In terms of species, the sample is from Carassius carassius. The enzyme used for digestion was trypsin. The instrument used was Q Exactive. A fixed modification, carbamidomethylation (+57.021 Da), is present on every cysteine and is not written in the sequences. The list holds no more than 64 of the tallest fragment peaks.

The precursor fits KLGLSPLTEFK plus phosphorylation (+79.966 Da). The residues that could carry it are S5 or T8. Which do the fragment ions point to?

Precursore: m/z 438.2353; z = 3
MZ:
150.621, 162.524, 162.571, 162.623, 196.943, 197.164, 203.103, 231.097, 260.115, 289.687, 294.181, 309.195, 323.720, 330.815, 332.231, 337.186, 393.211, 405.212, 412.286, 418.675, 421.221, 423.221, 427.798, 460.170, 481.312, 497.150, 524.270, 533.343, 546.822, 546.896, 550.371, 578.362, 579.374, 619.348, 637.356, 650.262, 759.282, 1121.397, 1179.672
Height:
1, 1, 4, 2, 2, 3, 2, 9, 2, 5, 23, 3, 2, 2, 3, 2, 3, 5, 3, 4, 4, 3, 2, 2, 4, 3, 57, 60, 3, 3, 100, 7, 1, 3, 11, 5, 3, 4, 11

A modification at S5 accounts for y4+ at 524.270 and y5+ at 637.356, whereas one at T8 does not. S5 is the site: KLGLS[+79.9663]PLTEFK.

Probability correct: 99%
Matched peaks: 289.687 [b6-H3PO4++] | 294.181 [y2+] | 405.212 [y3-H2O+] | 412.286 [b4+] | 423.221 [y3+] | 481.312 [b5-H3PO4+] | 524.270 [y4+] | 578.362 [b6-H3PO4+] | 619.348 [y5-H2O+] | 637.356 [y5+]